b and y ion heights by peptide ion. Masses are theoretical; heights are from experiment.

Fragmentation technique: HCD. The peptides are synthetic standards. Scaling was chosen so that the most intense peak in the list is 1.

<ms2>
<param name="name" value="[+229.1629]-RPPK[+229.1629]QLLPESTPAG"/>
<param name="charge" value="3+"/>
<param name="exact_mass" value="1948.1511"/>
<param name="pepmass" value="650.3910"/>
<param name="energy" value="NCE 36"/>
<m_z>147.076 193.639 244.129 345.177 386.271 469.321 533.350 589.892 646.434 694.961 759.482 802.998 853.522 1291.861</m_z>
<h>0.04 0.02 1.00 0.04 0.18 0.02 0.10 0.22 0.45 0.02 0.21 0.20 0.10 0.02</h>
<ion>"y2+" "b1++" "y3+" "y4+" "b1+" "b4++" "b5++" "b6++" "b7++" "b8++" "b9++" "b10++" "b11++" "b7+"</ion>
</ms2>

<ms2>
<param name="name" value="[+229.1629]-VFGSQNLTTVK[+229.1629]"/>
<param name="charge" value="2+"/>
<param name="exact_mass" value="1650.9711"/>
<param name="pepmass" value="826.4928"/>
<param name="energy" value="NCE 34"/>
<m_z>329.239 376.276 475.344 476.307 533.328 576.392 620.361 662.377 677.440 748.419 790.524 862.462 904.567 975.546 1032.625 1076.594 1119.657 1176.679 1177.641 1276.710 1323.747</m_z>
<h>1.00 0.93 0.32 0.41 0.22 0.38 0.21 0.03 0.49 0.22 0.17 0.37 0.23 0.28 0.13 0.20 0.08 0.25 0.25 0.15 0.48</h>
<ion>"b1+" "y1+" "y2+" "b2+" "b3+" "y3+" "b4+" "y10++" "y4+" "b5+" "y5+" "b6+" "y6+" "b7+" "y7+" "b8+" "y8+" "y9+" "b9+" "b10+" "y10+"</ion>
</ms2>

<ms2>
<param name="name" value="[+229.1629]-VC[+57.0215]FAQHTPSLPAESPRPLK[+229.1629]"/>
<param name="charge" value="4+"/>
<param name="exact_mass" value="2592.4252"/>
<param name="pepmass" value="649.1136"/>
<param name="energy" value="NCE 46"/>
<m_z>248.176 293.710 329.239 376.276 420.287 463.803 486.750 489.269 489.360 537.274 563.843 586.413 612.369 636.338 668.911 707.375 712.427 760.954 811.477 834.424 835.433 839.566 926.598 972.492 1055.641 1126.678 1223.731 1423.847 1520.900</m_z>
<h>0.75 0.03 0.42 0.70 0.08 0.22 0.04 0.95 0.11 0.06 0.04 0.59 0.47 1.00 0.09 0.97 0.11 0.18 0.04 0.03 0.94 0.06 0.12 0.04 0.04 0.05 0.37 0.04 0.02</h>
<ion>"y4+++" "y3++" "b1+" "y1+" "y5++" "y6++" "b6++" "b2+" "y2+" "b7++" "y8++" "y3+" "y9++" "b3+" "y10++" "b4+" "y11++" "y12++" "y13++" "b13++" "b5+" "y5+" "y6+" "b6+" "y7+" "y8+" "y9+" "y11+" "y12+"</ion>
</ms2>

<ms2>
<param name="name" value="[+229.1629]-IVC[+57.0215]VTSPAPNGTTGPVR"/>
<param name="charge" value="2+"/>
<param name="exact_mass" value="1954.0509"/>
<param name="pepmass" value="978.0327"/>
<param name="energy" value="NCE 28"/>
<m_z>175.119 343.254 371.240 428.262 442.323 529.309 602.353 630.357 687.378 701.422 802.469 889.501 898.474 969.511 1057.591 1066.564 1153.596 1254.644 1268.687 1353.712 1426.756 1513.743 1527.804 1612.811</m_z>
<h>0.20 1.00 0.04 0.07 0.71 0.07 0.46 0.03 0.06 0.54 0.45 0.61 0.29 0.70 0.30 0.71 0.38 0.55 0.03 0.20 0.03 0.30 0.03 0.32</h>
<ion>"y1+" "b1+" "y3+" "y4+" "b2+" "y5+" "b3+" "y6+" "y7+" "b4+" "b5+" "b6+" "y9+" "y10+" "b8+" "y11+" "y12+" "y13+" "b10+" "y14+" "b12+" "y15+" "b13+" "y16+"</ion>
</ms2>

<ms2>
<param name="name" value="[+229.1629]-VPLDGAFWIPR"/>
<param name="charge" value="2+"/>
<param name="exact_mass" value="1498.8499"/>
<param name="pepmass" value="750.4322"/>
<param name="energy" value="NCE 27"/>
<m_z>175.119 272.172 329.239 385.256 539.375 571.335 586.317 654.402 782.461 846.462 929.529 961.489 1115.609 1171.626 1228.693</m_z>
<h>0.01 0.06 1.00 0.01 0.01 0.01 0.06 0.26 0.02 0.26 0.03 0.02 0.02 0.45 0.03</h>
<ion>"y1+" "y2+" "b1+" "y3+" "b3+" "y4+" "y10++" "b4+" "b6+" "y7+" "b7+" "y8+" "b8+" "y10+" "b9+"</ion>
</ms2>

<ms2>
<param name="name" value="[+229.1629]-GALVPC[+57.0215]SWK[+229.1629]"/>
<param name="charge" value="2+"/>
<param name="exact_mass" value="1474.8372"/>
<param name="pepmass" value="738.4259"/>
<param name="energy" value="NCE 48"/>
<m_z>287.192 358.229 376.276 471.313 562.355 570.381 649.387 809.418 906.471</m_z>
<h>0.27 1.00 0.22 0.78 0.08 0.19 0.08 0.05 0.14</h>
<ion>"b1+" "b2+" "y1+" "b3+" "y2+" "b4+" "y3+" "y4+" "y5+"</ion>
</ms2>

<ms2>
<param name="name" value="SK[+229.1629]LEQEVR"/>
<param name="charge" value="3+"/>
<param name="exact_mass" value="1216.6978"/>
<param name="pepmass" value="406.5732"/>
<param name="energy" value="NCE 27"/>
<m_z>175.119 274.187 279.694 387.211 403.230 445.297 531.289 558.381 660.331 687.424 773.415</m_z>
<h>0.21 0.19 0.03 0.06 0.20 1.00 0.74 0.35 0.35 0.06 0.11</h>
<ion>"y1+" "y2+" "b3++" "y6++" "y3+" "b2+" "y4+" "b3+" "y5+" "b4+" "y6+"</ion>
</ms2>